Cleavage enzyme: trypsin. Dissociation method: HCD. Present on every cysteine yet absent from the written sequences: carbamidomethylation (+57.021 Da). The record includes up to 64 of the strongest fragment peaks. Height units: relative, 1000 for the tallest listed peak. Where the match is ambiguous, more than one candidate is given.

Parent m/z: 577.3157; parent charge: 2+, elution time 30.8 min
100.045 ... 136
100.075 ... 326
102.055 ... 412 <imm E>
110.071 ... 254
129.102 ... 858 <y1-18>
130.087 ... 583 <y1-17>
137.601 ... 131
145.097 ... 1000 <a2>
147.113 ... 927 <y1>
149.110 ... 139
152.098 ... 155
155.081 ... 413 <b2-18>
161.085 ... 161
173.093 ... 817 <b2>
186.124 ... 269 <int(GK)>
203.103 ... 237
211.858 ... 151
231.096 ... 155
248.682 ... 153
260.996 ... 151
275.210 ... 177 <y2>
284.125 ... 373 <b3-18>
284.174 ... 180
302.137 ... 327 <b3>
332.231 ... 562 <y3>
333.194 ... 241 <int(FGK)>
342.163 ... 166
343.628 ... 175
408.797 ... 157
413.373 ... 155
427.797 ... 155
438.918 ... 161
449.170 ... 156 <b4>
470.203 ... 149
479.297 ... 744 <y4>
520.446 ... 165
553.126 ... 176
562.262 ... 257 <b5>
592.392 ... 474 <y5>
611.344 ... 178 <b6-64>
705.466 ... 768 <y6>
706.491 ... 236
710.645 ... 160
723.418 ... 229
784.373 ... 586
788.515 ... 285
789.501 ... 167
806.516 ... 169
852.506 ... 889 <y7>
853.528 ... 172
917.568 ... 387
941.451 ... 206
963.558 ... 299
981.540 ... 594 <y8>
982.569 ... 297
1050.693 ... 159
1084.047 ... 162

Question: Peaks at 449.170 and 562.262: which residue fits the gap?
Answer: Measured gap 113.092 versus residue mass 113.084: a match to leucine or isoleucine (L/I).

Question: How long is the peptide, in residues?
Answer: 10 residues.

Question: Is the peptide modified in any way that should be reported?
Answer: Yes, report oxidation on M4.

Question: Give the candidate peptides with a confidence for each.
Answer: ATEM(ox)LIFGKK
Chance of being right: 99%

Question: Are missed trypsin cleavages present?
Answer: 1; cleavage was missed after K9.